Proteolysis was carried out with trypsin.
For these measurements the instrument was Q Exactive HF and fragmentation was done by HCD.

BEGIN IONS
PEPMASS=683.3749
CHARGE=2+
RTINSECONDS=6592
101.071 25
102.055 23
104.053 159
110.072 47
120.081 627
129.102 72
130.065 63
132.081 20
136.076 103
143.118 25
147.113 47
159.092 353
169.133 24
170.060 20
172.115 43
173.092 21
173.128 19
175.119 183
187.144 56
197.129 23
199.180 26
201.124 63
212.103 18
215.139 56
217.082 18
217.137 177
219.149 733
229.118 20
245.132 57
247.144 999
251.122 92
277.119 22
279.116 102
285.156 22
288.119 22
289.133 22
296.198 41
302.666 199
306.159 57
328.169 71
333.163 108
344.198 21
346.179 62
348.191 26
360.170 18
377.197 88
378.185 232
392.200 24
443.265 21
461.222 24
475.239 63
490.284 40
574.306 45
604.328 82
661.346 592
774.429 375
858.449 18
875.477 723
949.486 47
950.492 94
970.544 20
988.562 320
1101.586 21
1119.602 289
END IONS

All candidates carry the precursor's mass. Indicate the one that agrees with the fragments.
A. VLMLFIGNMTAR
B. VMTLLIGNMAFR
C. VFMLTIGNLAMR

C
Matches (b and y ions) = 2 for A, 1 for B and 12 for C.

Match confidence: almost certain, 99%
What each peak is: 247.144 b2; 219.149 a2; 875.477 y8; 120.081 immonium F; 661.346 y6; 774.429 y7; 988.562 y9; 1119.602 y10; 378.185 b3; 175.119 y1; 217.137 int(ML-CO); 104.053 immonium M; 279.116 int(FM); 251.122 int(FM-CO); 377.197 y3; 604.328 y5; 328.169 int(MLT-H2O); 346.179 int(MLT); 245.132 int(ML); 306.159 y2; 215.139 int(LT); 187.144 int(LT-CO); 574.306 b5-H2O; 490.284 y4; 392.200 int(FML); 197.129 int(LT-H2O); 285.156 int(IGN); 289.133 y2-NH3; 1101.586 y10-H2O; 970.544 y9-H2O; 858.449 b8-H2O; 360.170 b3-H2O